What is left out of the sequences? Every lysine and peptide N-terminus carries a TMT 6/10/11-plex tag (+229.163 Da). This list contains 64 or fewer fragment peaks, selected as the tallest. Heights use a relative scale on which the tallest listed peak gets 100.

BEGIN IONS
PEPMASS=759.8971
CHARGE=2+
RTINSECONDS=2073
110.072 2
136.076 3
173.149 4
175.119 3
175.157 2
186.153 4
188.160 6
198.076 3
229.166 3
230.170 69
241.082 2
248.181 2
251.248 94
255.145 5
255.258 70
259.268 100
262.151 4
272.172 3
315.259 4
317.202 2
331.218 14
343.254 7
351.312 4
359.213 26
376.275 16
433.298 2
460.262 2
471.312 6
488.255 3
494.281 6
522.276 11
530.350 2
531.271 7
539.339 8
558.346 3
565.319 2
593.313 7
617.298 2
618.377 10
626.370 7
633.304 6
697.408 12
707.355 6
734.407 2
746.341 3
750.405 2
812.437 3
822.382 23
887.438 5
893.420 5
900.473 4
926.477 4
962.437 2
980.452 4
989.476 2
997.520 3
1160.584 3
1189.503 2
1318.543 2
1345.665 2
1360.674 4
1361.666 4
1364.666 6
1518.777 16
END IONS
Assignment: EYANDASYK
Estimated probability: 99%
Molecular formula: C62[13C]8H105N13[15N]2O22
Precursor error: +1.9 ppm
Share of listed intensity explained: 39%
Bond coverage: 8 of 8
Source protein: Uncharacterized protein (KIW84_040763, A0A9D5AKI1)
Location: 383-391
Organism: Pisum sativum
Observed mass: 1517.780 Da
Order not shown by the fragments: none
Fragment matches: immonium Y = 136.076; intact tag = 230.170; a1 = 331.218; b1 = 359.213; y1 = 376.275; a2 = 494.281; b2 = 522.276; y2 = 539.339; a3 = 565.319; b3 = 593.313; y3 = 626.370; y4 = 697.408; b4 = 707.355; y5 = 812.437; b5 = 822.382; b6 = 893.420; y6 = 926.477; b7-H2O = 962.437; b7 = 980.452; y7 = 997.520; y8 = 1160.584; precursor = 1518.777

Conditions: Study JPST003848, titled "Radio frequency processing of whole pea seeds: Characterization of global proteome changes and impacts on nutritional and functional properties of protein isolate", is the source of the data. Sampled organism(s): Lathyrus oleraceus subsp. oleraceus. Experimental condition: material: seed protein isolate. Proteins were cut into peptides with trypsin. Instrument used: Q Exactive.